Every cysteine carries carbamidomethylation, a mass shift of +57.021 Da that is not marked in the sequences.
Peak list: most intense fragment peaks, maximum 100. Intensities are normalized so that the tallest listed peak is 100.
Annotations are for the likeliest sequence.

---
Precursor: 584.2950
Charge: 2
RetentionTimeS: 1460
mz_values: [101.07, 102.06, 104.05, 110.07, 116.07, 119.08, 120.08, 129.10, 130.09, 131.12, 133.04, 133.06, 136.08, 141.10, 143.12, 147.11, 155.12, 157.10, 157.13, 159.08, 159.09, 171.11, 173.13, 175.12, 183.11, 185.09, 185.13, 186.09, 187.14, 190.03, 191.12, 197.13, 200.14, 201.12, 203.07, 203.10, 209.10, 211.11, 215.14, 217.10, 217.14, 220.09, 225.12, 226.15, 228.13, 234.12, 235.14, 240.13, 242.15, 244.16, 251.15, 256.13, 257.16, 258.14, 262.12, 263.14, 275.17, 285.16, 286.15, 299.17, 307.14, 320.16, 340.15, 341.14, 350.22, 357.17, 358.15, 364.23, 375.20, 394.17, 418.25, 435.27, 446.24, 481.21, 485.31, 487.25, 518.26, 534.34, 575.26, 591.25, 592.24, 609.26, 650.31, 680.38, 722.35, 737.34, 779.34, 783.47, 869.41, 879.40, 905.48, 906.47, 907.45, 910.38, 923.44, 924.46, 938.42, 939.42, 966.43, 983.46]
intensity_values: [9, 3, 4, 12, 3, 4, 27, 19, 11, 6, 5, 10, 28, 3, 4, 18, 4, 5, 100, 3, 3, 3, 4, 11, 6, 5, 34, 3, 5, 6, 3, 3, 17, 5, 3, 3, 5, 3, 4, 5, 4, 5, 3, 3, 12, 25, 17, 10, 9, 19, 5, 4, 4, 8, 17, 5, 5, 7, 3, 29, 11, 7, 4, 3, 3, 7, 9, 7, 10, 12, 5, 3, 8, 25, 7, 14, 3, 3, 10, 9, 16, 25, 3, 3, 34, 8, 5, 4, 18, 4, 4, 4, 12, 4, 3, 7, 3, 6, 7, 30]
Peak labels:
ion	m/z
y1	147.11
y2	307.14
y3	394.17
y4	481.21
y5	609.26
y6	722.35
y7	869.41
y8	983.46
b2	185.13
b3	299.17
b4	446.24
y1-H2O	129.10
y1-NH3	130.09
y5-H2O	591.25
y5-NH3	592.24
y8-NH3	966.43
a2	157.13
a4	418.25
int(LN-CO)	200.14
int(LN)	228.13
int(NF-CO)	234.12
int(IQ)	242.15
int(NF)	262.12
int(LNF)	375.20
Q immonium	101.07
F immonium	120.08
C(cam) immonium	133.04
Candidate sequences:
1) ALNFIQSSCK (confidence 50%)
2) AINFIQSSCK (confidence 50%)

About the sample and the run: The biological source of the sample is Arabidopsis thaliana. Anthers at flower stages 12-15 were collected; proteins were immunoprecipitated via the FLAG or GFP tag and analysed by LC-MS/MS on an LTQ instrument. Recorded for this sample: material: anthers; time: flower stage 12-15; genotype: QQS overexpression (35S:QQS-Flag); extract: anti-FLAG immunoprecipitation. Digestion was done with trypsin. Recorded with HCD fragmentation (instrument: LTQ).